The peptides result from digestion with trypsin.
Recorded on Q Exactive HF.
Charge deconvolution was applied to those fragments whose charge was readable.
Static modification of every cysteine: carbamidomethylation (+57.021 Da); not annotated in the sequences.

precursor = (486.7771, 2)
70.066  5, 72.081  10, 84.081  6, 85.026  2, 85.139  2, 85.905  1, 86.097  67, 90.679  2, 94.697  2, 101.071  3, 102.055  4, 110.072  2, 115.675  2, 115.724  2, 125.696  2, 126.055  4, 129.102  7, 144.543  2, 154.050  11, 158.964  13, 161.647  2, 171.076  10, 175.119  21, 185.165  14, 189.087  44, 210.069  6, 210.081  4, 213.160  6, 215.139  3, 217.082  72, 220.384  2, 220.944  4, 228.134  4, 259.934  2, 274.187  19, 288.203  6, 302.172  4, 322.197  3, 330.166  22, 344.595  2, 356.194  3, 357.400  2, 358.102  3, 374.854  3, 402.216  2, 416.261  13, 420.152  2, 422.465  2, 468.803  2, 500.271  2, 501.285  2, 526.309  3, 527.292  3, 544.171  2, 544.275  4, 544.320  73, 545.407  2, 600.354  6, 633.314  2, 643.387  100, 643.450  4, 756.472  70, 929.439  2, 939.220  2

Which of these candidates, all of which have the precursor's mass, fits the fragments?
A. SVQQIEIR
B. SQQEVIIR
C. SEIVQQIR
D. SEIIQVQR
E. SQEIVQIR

C

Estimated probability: 99%
Peak identities: 72.081: immonium V, 86.097: immonium L/I, 101.071: immonium Q, 102.055: immonium E, 175.119: y1+, 185.165: int(IV-CO), 189.087: a2+, 213.160: int(IV), 217.082: b2+, 228.134: int(VQ), 288.203: y2+, 302.172: a3+, 322.197: y5++, 330.166: b3+, 356.194: int(VQQ), 416.261: y3+, 526.309: y4-H2O+, 527.292: y4-NH3+, 544.320: y4+, 643.387: y5+, 756.472: y6+